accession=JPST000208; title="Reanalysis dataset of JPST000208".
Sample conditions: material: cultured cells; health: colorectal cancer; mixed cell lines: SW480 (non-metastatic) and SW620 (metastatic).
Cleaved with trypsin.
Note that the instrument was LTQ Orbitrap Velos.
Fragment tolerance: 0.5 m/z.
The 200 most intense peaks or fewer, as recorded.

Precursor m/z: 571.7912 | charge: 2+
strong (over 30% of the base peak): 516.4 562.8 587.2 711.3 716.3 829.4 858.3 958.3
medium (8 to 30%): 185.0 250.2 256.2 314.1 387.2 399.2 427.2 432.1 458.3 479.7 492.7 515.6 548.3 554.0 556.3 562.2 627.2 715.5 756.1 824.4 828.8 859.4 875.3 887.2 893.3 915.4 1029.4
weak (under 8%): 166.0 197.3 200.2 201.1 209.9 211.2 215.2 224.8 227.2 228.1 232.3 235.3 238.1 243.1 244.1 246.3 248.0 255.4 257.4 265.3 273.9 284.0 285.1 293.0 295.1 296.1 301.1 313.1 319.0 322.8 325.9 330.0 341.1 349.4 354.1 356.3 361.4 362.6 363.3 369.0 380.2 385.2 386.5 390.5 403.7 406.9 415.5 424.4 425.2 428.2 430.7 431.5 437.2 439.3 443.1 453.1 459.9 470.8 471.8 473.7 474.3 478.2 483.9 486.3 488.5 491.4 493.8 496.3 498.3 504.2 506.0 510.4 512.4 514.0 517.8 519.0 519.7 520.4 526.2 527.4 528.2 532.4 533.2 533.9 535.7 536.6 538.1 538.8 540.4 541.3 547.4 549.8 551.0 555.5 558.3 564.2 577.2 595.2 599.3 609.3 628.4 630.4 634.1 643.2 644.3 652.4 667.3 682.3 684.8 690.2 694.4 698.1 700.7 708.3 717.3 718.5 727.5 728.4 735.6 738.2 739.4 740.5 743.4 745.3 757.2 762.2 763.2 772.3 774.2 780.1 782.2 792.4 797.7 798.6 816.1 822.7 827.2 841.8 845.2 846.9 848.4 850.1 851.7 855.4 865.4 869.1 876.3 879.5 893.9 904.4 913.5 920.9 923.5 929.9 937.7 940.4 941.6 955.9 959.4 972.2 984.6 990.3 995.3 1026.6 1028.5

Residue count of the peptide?
Number of residues: 10.

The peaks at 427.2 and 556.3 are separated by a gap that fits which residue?
Observed 129.1, residue mass 129.0, matched to glutamate (E).

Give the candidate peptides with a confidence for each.
IAELESHTDK
Confidence: almost certain

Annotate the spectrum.
185.0 (b_2), 314.1 (b_3), 399.2 (a_4), 427.2 (b_4), 428.2 (b_4 M+1), 479.7 (y_8 2+), 528.2 (a_5), 556.3 (b_5), 562.8 (p-H2O 2+), 587.2 (y_5), 716.3 (y_6), 717.3 (y_6 M+1), 829.4 (y_7), 940.4 (y_8-H2O), 958.3 (y_8), 959.4 (y_8 M+1), 1029.4 (y_9)

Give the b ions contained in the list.
b2, b3, b4 and b5.

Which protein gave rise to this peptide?
Bromodomain and WD repeat-containing protein 1 (BRWD1, Q9NSI6), residues 361 to 370 (not unique: other genes encoding it, 1).

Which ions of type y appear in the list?
y5, y6, y7, y8 and y9.